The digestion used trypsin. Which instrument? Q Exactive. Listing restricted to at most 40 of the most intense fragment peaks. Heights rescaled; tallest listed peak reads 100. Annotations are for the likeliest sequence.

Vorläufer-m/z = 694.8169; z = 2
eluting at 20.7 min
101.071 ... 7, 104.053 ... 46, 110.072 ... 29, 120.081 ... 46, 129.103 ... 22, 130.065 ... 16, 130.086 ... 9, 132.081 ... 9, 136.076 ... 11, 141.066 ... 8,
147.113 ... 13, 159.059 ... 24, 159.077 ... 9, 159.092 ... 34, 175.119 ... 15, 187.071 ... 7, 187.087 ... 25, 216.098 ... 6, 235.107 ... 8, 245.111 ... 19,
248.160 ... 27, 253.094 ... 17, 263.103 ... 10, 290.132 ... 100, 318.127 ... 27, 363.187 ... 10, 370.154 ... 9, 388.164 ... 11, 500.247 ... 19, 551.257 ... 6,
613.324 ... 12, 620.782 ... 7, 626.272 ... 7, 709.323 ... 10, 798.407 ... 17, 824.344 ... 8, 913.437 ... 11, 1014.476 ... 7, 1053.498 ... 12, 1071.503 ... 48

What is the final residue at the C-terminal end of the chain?
Lysine [K].

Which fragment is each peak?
[(147.113, "y1 +K"), (248.160, "y2 +T"), (363.187, "y3 +D"), (500.247, "y4 +H"), (613.324, "y5 +L"), (798.407, "y7 +GQ"), (913.437, "y8 +D"), (1014.476, "y9 +T"), (1071.503, "y10 +G"), (318.127, "b2 +MW"), (129.103, "y1-H2O"), (130.086, "y1-NH3"), (1053.498, "y10-H2O"), (620.782, "y11-NH3++"), (290.132, "a2"), (141.066, "int. GT-H2O"), (159.077, "int. GT"), (253.094, "int. HD"), (101.071, "imm. Q"), (104.053, "imm. M"), (110.072, "imm. H"), (159.092, "imm. W")]

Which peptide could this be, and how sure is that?
* MWGTDGQLHDTK (confidence 99%)

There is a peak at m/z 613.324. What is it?
m/z 613.324 corresponds to y5, i.e. the last 5 residues (LHDTK), charge 1+.

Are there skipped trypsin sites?
Zero.

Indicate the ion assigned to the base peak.
The peak at m/z 290.132 comes from a2, that is, the first 2 residues (MW), charge 1+, minus CO.

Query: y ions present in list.
y1, y2, y3, y4, y5, y7, y8, y9 and y10.